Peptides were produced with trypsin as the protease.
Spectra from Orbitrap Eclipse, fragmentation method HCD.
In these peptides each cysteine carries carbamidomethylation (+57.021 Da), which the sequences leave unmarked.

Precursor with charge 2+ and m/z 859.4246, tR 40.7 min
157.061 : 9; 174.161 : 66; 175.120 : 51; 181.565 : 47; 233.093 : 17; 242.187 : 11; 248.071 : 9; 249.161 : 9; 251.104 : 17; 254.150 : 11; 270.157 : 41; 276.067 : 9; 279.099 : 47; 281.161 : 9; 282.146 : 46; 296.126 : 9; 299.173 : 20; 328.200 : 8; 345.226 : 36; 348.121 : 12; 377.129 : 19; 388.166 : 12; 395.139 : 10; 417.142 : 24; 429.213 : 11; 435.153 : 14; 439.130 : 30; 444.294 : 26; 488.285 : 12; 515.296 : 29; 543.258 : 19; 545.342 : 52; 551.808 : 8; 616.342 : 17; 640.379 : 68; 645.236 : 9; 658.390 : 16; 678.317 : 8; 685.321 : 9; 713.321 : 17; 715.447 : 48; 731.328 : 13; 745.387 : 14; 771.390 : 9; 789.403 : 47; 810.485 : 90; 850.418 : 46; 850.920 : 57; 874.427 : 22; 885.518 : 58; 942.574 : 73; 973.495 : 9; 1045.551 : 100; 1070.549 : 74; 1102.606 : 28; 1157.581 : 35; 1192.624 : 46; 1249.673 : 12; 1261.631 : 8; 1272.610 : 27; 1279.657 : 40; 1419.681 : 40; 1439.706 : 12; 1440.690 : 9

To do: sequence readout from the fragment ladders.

The precursor appears at m/z 859.4246 with charge 2+; its neutral mass is 1716.835 Da.

y series, C-terminal residue first, counted from water plus a proton (19.018):
y1 175.120: +156.102 = R
y? 515.296: +340.176 = an unresolved gap
y? 616.342: +101.046 = T
y? 745.387: +129.045 = E
y? 874.427: +129.040 = E
y? 973.495: +99.068 = V
y? 1070.549: +97.054 = P
y? 1157.581: +87.032 = S
y? 1272.610: +115.029 = D
y? 1419.681: +147.071 = F
From the last y ion to the intact peptide (MH+): 298.16 = an unresolved gap

Together the steps give {298.16}FDSPVEET{340.176}R, with each open stretch written as its mass.

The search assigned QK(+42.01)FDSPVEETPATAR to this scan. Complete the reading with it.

298.16 Da is QK(+42.01), whose residues add up to 298.164.
340.176 Da is PATA, whose residues add up to 340.175.
Its calculated mass is 1716.832 Da, and the precursor gives 1716.835.

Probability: 95%
Identified fragments:
175.120 → y1
281.161 → b2-H2O
282.146 → b2-NH3
299.173 → b2
429.213 → b3-NH3
515.296 → y5
543.258 → b4-H2O
616.342 → y6
745.387 → y7
850.418 → precursor-H2O^2
850.920 → precursor-NH3^2
874.427 → y8
973.495 → y9
1070.549 → y10
1157.581 → y11
1272.610 → y12
1419.681 → y13